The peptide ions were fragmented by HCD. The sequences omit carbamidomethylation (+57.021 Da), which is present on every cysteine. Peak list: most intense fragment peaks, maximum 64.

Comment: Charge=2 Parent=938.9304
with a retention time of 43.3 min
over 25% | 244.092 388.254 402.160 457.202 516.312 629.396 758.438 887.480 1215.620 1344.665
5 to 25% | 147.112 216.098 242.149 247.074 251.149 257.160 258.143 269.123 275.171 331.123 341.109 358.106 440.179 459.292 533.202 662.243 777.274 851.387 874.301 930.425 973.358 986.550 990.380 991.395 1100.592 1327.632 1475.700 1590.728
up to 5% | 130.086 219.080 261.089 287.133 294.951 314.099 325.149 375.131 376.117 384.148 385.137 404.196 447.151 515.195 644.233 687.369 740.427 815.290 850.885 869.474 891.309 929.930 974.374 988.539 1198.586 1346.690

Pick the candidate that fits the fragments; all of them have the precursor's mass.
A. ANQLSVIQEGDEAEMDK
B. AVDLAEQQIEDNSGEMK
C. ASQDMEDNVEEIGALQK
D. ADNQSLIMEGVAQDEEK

Option: C; peptide: ASQDMEDNVEEIGALQK. The counts of b and y ions that match are 1 for A, 1 for B, 21 for C and 1 for D.

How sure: 0.99
Peak annotations: 130.086: y1-17 | 147.112: y1 | 216.098: internal-SQ | 219.080: internal-DM-28 | 242.149: internal-LQ | 244.092: internal-QD | 247.074: internal-DM | 257.160: y2-18 | 258.143: y2-17 | 261.089: internal-ME | 269.123: b3-18 | 275.171: y2 | 287.133: b3 | 331.123: internal-SQD | 358.106: internal-DME-18 | 375.131: internal-QDM | 376.117: internal-DME | 384.148: b4-18 | 385.137: b4-17 | 388.254: y3 | 402.160: b4 | 459.292: y4 | 515.195: b5-18 | 516.312: y5 | 533.202: b5 | 629.396: y6 | 644.233: b6-18 | 662.243: b6 | 740.427: y7-18 | 758.438: y7 | 777.274: b7 | 850.885: y15-18^2 | 851.387: y15-17^2 | 869.474: y8-18 | 887.480: y8 | 891.309: b8 | 929.930: p-18^2 | 930.425: p-17^2 | 973.358: b9-17 | 986.550: y9 | 990.380: b9 | 1100.592: y10 | 1198.586: y11-17 | 1215.620: y11 | 1327.632: y12-17 | 1344.665: y12 | 1475.700: y13 | 1590.728: y14